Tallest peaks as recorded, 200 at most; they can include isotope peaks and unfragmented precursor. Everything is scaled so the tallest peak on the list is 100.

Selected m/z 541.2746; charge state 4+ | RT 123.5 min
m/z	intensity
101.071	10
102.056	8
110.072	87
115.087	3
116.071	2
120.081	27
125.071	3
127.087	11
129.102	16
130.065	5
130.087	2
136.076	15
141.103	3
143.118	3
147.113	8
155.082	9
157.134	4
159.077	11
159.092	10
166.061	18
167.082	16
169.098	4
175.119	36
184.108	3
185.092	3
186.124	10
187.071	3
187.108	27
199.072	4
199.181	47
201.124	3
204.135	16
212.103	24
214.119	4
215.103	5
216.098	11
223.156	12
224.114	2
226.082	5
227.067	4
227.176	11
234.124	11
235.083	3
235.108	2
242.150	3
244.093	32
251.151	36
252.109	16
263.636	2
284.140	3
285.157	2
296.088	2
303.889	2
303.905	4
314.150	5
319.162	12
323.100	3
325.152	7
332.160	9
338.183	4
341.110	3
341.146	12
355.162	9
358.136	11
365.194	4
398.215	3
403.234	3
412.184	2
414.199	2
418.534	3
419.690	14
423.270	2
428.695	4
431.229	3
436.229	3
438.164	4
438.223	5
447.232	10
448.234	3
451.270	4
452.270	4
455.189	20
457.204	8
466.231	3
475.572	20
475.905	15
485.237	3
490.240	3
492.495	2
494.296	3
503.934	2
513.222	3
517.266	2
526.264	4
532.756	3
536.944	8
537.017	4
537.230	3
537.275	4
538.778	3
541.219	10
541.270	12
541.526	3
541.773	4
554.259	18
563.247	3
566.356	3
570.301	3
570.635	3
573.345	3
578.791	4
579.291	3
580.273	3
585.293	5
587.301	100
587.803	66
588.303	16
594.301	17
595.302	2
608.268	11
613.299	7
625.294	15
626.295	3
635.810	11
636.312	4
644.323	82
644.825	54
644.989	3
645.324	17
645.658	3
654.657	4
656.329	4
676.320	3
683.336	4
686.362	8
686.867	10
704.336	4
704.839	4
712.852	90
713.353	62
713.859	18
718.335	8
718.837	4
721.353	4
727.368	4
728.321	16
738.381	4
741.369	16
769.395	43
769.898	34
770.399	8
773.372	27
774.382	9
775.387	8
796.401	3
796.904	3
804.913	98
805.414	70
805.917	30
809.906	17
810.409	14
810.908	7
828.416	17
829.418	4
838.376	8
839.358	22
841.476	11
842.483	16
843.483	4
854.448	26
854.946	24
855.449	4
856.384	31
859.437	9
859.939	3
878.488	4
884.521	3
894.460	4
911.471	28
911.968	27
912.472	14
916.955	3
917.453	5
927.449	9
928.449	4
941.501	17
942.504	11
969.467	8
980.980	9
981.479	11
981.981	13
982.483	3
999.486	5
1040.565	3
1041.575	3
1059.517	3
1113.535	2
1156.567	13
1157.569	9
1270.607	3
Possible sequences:
1) PNENVAIHNPFRPWWER	0.99
Elemental formula: C100H140N30O25
Theoretical neutral mass: 2161.0606 Da
Intensity explained: 66%
Measured neutral mass: 2161.069 Da
Stretches of unproven order: P1-N2, F11-R12, W15-E16
Fragment ions: 102.056 is imm E, 110.072 is imm H, 120.081 is imm F, 159.092 is imm W, 175.119 is y1+, 184.108 is a2+, 186.124 is int. NV-CO, 212.103 is b2+, 214.119 is int. NV, 216.098 is int. NE-CO, 223.156 is int. IH-CO, 224.114 is int. HN-CO, 226.082 is int. NE-H2O, 244.093 is int. NE, 251.151 is int. IH, 252.109 is int. HN, 284.140 is int. PW, 285.157 is int. NVA, 341.146 is b3+, 358.136 is int. NEN, 365.194 is int. IHN, 414.199 is int. ENVA, 436.229 is int. AIHN, 438.164 is b4-NH3+, 438.223 is b8++, 455.189 is b4+, 457.204 is int. NENV, 475.572 is y10+++, 475.905 is y10+++ isotope, 490.240 is y3+, 526.264 is a5+, 536.944 is y12+++, 537.017 is precursor-NH3++++, 537.230 is b5-NH3+, 537.275 is y12+++ isotope, 538.778 is y7++, 541.270 is precursor++++, 541.526 is precursor++++ isotope, 541.773 is precursor++++ 2nd isotope, 554.259 is b5+, 578.791 is y8-NH3++, 579.291 is y8-NH3++ isotope, 587.301 is y8++, 587.803 is y8++ isotope, 588.303 is y8++ 2nd isotope, 608.268 is b6-NH3+, 625.294 is b6+, 626.295 is b6+ isotope, 635.810 is y9-NH3++, 636.312 is y9-NH3++ isotope, 644.323 is y9++, 644.825 is y9++ isotope, 645.324 is y9++ 2nd isotope, 676.320 is y4+, 704.336 is y10-NH3++, 704.839 is y10-NH3++ isotope, 712.852 is y10++, 713.353 is y10++ isotope, 713.859 is y10++ 2nd isotope, 721.353 is b7-NH3+, 738.381 is b7+, 769.395 is y11++, 769.898 is y11++ isotope, 770.399 is y11++ 2nd isotope, 773.372 is y5+, 774.382 is y5+ isotope, 775.387 is y5+ 2nd isotope, 796.401 is y12-NH3++, 796.904 is y12-NH3++ isotope, 804.913 is y12++, 805.414 is y12++ isotope, 805.917 is y12++ 2nd isotope, 828.416 is b14-NH3++, 854.448 is y13++, 854.946 is y13++ isotope, 855.449 is y13++ 2nd isotope, 911.471 is y14++, 911.968 is y14++ isotope, 912.472 is y14++ 2nd isotope, 1059.517 is y7-NH3+, 1156.567 is y8-NH3+, 1157.569 is y8-NH3+ isotope, 1270.607 is y9-NH3+

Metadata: Origin (species): Homo sapiens. Conditions of this sample: material: stimulated saliva; extract: LysC and trypsin digest; method: nano-LC C18 reversed phase, Q Exactive HF, top12 DDA HCD. Dissociation method: HCD.